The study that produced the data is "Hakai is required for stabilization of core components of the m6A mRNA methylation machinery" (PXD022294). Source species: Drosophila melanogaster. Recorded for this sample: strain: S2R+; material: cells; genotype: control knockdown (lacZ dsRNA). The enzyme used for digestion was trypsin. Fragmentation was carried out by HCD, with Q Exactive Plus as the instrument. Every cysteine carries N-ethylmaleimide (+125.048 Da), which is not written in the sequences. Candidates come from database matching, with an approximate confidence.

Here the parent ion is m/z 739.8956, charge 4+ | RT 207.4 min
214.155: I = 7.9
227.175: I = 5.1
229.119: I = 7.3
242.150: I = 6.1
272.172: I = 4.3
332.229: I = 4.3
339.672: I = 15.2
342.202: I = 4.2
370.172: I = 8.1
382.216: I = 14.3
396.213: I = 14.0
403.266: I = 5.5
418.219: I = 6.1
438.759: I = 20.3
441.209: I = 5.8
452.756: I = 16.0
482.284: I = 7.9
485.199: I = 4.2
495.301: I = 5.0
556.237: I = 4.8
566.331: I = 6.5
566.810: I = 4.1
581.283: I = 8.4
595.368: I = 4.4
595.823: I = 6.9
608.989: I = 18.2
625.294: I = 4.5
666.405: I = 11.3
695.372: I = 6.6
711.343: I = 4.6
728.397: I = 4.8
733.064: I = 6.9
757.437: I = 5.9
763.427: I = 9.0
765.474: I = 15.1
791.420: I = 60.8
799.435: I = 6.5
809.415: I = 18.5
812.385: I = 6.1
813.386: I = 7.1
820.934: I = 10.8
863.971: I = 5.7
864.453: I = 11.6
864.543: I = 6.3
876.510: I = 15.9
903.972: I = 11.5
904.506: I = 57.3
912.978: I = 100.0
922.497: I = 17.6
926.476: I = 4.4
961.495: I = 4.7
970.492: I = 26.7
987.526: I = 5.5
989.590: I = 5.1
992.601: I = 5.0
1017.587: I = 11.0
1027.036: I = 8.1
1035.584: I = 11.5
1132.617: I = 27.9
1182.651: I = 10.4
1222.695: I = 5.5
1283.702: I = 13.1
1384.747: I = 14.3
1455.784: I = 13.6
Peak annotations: y17²⁺ at 912.978, b6 at 791.420, b7 at 904.506, b9 at 1132.617, y18²⁺ at 970.492, y7 at 809.415, y17³⁺ at 608.989, y8 at 922.497, b7²⁺ at 452.756, a7 at 876.510, b5²⁺ at 339.672, y12 at 1384.747, b6²⁺ at 396.213, y13 at 1455.784, y11 at 1283.702, y16²⁺ at 864.453, y17-H2O²⁺ at 903.972, y9 at 1035.584, b8 at 1017.587, y15²⁺ at 820.934, y10 at 1182.651, a6 at 763.427, b4 at 581.283, internal PSGQ at 370.172, y19²⁺ at 1027.036, internal ID at 229.119, y6 at 695.372, y5 at 566.331, b3 at 418.219, internal PSGQA at 441.209, y4 at 403.266, internal LI at 227.175, a8 at 989.590, y13²⁺ at 728.397, b17²⁺ at 961.495, y3 at 332.229, internal IID at 342.202, b9²⁺ at 566.810
Sequences that fit:
1. FNRYPLIIDPSGQATTFLLNEYAGKK (confidence 99%)
Modifications: none
Elemental formula: C137H210N34O39
Monoisotopic mass: 2955.5494 Da
Backbone bonds with an ion: 20 of 25
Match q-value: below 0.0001
Source protein: Dynein heavy chain, cytoplasmic (Dhc64C, P37276)
Location: 3569-3594
Protein's organism: Drosophila melanogaster
Neutral mass: 2955.553 Da
Stretches of unproven order: F1-R3, G12-Q13, G24-K26